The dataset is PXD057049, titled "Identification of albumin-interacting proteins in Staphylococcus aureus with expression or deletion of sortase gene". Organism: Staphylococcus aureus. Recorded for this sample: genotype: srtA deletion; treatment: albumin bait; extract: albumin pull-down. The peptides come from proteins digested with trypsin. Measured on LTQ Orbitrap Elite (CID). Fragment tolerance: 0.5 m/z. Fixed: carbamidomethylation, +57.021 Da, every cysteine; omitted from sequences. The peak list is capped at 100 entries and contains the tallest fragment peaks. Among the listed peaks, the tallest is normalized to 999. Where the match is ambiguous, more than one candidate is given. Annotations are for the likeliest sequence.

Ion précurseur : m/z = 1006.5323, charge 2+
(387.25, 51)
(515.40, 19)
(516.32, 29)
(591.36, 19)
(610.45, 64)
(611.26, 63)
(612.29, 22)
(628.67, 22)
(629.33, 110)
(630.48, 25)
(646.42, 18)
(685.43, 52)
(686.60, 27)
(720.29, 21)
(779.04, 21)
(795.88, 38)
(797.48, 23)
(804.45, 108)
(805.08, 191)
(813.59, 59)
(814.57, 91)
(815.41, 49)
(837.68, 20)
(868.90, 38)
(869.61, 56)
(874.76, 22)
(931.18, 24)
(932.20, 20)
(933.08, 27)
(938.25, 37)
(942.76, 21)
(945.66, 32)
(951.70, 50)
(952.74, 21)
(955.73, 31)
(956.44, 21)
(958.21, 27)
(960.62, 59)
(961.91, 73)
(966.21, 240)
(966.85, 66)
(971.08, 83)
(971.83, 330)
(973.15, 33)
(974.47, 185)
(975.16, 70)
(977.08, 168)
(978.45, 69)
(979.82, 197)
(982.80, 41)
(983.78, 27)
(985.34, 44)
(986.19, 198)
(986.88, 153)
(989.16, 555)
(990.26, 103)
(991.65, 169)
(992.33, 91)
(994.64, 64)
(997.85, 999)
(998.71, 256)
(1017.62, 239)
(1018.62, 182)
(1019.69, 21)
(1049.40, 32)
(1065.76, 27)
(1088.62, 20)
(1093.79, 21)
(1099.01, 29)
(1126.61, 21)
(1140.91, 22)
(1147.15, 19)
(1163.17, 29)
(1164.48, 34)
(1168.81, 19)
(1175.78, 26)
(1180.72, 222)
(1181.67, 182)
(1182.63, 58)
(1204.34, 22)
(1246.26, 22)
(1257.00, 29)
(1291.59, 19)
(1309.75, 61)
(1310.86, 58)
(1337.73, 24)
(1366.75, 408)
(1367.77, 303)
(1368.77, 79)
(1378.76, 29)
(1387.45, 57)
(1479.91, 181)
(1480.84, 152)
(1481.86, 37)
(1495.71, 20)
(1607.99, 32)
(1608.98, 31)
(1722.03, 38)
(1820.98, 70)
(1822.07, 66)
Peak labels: 813.59 [y7]; 960.62 [y8 +F]; 1017.62 [y9 +G]; 1180.72 [y10 +Y]; 1366.75 [y12 +GE]; 1479.91 [y13 +L]; 646.42 [b5]; 515.40 [b4-H2O]; 516.32 [b4-NH3]; 629.33 [b5-NH3]; 814.57 [b7-H2O]; 978.45 [b8-NH3]; 1495.71 [b13-NH3]; 1722.03 [b15-NH3]; 1820.98 [b16-NH3]; 804.45 [a7 or y14^2+]; 997.85 [parent-H2O^2+]; 630.48 [b5-NH3 isotope]; 1018.62 [y9 isotope]; 1367.77 [y12 isotope]; 1480.84 [y13 isotope]; 1822.07 [b16-NH3 isotope]
Call: QFEKLGEYGFQNALIVR
Certainty: confident, 99%
Modifications: none; Chemical formula: C93H142N24O26; Mass error: -1.3 ppm; Matched intensity: 39%; Backbone bonds with an ion: 6 of 16; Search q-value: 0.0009; Source protein: Albumin (ALB, P02769); Position in protein: 417-433; Taxon: Bos taurus; Termini: one end was not made by the enzyme